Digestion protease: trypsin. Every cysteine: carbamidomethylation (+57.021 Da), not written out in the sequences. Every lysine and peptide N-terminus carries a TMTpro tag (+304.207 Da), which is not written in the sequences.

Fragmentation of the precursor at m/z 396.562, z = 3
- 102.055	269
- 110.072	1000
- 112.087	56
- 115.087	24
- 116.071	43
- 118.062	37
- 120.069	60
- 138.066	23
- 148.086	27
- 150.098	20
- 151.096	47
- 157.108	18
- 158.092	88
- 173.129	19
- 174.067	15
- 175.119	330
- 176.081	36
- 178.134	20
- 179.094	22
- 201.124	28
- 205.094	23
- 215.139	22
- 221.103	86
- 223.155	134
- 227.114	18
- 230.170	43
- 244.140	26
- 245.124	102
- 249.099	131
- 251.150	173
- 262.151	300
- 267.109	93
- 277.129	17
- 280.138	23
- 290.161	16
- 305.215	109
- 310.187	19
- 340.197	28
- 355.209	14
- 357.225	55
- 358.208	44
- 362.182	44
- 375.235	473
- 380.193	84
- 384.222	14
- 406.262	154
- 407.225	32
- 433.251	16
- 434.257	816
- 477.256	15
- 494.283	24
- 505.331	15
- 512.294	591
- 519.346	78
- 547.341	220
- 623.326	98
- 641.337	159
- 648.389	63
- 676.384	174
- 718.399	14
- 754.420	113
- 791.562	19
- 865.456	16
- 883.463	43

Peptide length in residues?
Its length is 7 residues.

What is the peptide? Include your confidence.
EIEHLSR
Chance of being right: 0.99
Runners-up: none close

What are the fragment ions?
immonium E at 102.055, immonium H at 110.072, immonium R-17 at 112.087, y(1)-18 at 157.108, y(1)-17 at 158.092, internal LS-28 at 173.129, y(1) at 175.119, internal LS at 201.124, internal HL-28 at 223.155, y(2)-18 at 244.140, y(2)-17 at 245.124, internal EH-18 at 249.099, internal HL at 251.150, y(2) at 262.151, internal EH at 267.109, tag ion at 305.215, y(3)-18 at 357.225, y(3)-17 at 358.208, internal IEH-18 at 362.182, y(3) at 375.235, internal IEH at 380.193, a(1) at 406.262, b(4)^2 at 407.225, b(1) at 434.257, y(4)-18 at 494.283, y(4) at 512.294, a(2) at 519.346, b(2) at 547.341, y(5)-18 at 623.326, y(5) at 641.337, a(3) at 648.389, b(3) at 676.384, y(6) at 754.420

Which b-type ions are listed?
b1, b2, b3 and b4.

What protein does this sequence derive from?
Structural maintenance of chromosomes protein 2 (SMC2, O95347), residues 226 to 232.